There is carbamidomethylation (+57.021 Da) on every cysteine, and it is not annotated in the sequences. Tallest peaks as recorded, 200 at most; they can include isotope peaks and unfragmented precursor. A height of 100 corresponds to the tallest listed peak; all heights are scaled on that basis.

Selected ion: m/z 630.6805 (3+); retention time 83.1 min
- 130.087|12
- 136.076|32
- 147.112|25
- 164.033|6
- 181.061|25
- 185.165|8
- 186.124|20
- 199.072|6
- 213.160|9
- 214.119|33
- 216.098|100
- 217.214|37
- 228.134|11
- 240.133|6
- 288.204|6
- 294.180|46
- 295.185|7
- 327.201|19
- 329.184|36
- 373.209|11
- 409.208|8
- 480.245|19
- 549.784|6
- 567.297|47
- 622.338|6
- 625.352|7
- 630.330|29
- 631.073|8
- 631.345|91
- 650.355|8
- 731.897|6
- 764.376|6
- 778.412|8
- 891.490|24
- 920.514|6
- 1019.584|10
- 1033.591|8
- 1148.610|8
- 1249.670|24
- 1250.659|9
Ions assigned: 130.087 -> y1-NH3, 147.112 -> y1, 185.165 -> internal LV-CO, 186.124 -> internal VN-CO, 199.072 -> b2-NH3, 213.160 -> internal LV, 214.119 -> internal VN, 216.098 -> b2, 294.180 -> y2, 295.185 -> y2 isotope, 327.201 -> internal LVN, 329.184 -> b3, 409.208 -> y3, 480.245 -> y4, 625.352 -> y11++, 650.355 -> y6, 731.897 -> y13++, 778.412 -> y7, 891.490 -> y8, 1019.584 -> y9, 1148.610 -> y10, 1249.670 -> y11
Interpretation: SQLVNVTEKLQAVADFK
Confidence: 0.99
Precursor error: -3.3 ppm
Intensity explained: 56%
Bond coverage: 13 of 16
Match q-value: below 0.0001
Precursor neutral mass: 1889.020 Da
Order not shown by the fragments: S1-Q2, N5-V6, A12-V13

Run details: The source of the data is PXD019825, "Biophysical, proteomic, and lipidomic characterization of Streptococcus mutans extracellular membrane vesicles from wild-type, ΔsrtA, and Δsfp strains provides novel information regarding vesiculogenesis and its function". In terms of species, the sample is from Streptococcus mutans serotype C. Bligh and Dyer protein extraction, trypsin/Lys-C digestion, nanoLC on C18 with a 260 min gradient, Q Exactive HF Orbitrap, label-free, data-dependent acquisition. Conditions of this sample: material: cytoplasmic membrane; medium: Terleckyj defined medium; genotype: sfp deletion. The proteins underwent trypsin digestion. For these measurements the instrument was Q Exactive HF.